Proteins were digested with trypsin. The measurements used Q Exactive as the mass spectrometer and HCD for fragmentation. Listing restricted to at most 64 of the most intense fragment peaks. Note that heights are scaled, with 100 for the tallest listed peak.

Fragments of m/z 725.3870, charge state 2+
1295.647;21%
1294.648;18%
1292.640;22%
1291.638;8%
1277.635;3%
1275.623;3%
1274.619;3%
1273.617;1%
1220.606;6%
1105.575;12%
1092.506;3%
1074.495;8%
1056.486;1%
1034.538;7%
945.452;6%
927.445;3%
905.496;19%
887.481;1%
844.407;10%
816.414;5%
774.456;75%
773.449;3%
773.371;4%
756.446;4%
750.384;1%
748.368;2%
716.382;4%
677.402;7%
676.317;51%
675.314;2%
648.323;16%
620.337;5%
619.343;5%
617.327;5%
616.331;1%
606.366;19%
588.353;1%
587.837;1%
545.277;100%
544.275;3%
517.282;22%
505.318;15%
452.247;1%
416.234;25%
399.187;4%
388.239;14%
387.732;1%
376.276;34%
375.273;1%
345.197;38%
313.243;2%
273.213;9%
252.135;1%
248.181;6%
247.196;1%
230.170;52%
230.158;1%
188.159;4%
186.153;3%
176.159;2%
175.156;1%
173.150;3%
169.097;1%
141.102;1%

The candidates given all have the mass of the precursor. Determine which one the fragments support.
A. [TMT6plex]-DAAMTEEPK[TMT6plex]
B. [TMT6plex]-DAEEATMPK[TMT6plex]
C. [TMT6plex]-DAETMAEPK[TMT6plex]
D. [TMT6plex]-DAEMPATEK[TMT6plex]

D, which is [TMT6plex]-DAEMPATEK[TMT6plex]. Matched b and y ion counts: 6 for A, 8 for B, 8 for C and 17 for D.

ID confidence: 0.99
Annotation: internal-PA-CO = 141.102, internal-PA = 169.097, intact tag = 230.170, b1 = 345.197, y1 = 376.276, y5^2 = 387.732, a2 = 388.239, internal-PATE = 399.187, b2 = 416.234, y2 = 505.318, a3 = 517.282, b3 = 545.277, y3-H2O = 588.353, y3 = 606.366, a4 = 648.323, b4 = 676.317, y4 = 677.402, precursor-H2O^2 = 716.382, y5-H2O = 756.446, b5 = 773.371, y5 = 774.456, a6 = 816.414, b6 = 844.407, y6-H2O = 887.481, y6 = 905.496, b7-H2O = 927.445, b7 = 945.452, y7 = 1034.538, b8-H2O = 1056.486, b8 = 1074.495, y8 = 1105.575